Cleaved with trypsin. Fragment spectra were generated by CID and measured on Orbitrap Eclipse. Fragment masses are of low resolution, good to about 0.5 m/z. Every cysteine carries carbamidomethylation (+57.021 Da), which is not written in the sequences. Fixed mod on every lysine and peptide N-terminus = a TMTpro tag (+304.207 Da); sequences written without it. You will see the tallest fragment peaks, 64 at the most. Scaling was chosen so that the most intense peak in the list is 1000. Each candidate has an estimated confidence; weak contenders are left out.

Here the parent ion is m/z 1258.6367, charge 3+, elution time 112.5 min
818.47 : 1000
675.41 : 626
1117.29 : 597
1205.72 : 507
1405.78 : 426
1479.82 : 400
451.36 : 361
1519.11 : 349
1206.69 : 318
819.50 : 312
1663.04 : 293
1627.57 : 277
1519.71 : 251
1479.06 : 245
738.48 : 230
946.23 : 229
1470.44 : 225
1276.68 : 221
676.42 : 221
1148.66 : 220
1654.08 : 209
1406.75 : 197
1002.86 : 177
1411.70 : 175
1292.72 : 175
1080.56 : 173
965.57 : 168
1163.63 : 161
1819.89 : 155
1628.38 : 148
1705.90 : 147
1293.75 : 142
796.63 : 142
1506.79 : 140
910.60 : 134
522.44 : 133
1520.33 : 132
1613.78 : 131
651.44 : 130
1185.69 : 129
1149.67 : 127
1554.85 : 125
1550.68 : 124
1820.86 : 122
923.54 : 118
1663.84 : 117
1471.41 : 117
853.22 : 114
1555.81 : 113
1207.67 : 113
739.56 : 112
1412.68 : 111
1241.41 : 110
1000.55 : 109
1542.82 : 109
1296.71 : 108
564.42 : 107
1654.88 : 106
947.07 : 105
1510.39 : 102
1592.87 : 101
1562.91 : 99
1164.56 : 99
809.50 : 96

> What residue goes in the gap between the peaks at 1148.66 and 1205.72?
The peaks are 57.06 apart, matching glycine (G) with residue mass 57.02.

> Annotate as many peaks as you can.
451.36 (y1+); 564.42 (y2+); 651.44 (y3+); 738.48 (y4+); 809.50 (y5+); 923.54 (y6+); 1148.66 (y8+); 1205.72 (y9+); 1292.72 (y10+); 1554.85 (y12+); 1550.68 (y26++); 675.41 (b3+); 1000.55 (b6+); 1819.89 (b13+); 910.60 (b13++); 946.23 (b14++); 1002.86 (b15++); 1519.11 (b25++); 676.42 (b3+ 13C); 739.56 (y4+ 13C); 1149.67 (y8+ 13C); 1206.69 (y9+ 13C); 1293.75 (y10+ 13C); 1555.81 (y12+ 13C); 1820.86 (b13+ 13C)

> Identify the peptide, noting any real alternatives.
- EQLPPMSEDFLLDALSEDFSGPQNASSLK	0.99

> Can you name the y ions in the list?
y1, y2, y3, y4, y5, y6, y8, y9, y10, y12 and y26.